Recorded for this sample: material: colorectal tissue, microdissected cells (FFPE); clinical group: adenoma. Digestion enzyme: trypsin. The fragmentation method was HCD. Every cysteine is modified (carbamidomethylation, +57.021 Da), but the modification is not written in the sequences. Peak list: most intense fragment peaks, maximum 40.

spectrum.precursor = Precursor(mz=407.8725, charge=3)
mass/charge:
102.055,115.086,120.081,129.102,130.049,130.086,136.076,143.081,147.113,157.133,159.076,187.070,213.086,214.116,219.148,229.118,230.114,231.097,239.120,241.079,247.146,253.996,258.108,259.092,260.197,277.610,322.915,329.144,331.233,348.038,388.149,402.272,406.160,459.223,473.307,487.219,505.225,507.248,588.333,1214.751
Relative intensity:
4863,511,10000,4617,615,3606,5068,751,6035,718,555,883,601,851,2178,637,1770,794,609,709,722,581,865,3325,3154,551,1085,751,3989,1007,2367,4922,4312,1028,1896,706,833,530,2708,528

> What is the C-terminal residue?
Lysine (K)

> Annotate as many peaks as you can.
[(102.055, "a1"), (115.086, "internal AA-CO"), (120.081, "imm(F)"), (129.102, "y1-H2O"), (130.086, "y1-NH3"), (143.081, "internal AA"), (147.113, "y1"), (159.076, "internal DA-CO"), (187.070, "internal DA"), (214.116, "internal AAA"), (219.148, "internal FV-CO"), (229.118, "internal VE"), (231.097, "a2"), (241.079, "b2-H2O"), (247.146, "internal FV"), (258.108, "internal DAA"), (259.092, "b2"), (260.197, "y2"), (329.144, "internal DAAA"), (331.233, "y3"), (388.149, "b3-H2O"), (402.272, "y4"), (406.160, "b3"), (473.307, "y5"), (487.219, "b4-H2O"), (505.225, "b4"), (588.333, "y6")]

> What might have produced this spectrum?
EEFVEDAAALK (confidence 99%)

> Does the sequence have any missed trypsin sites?
There are none.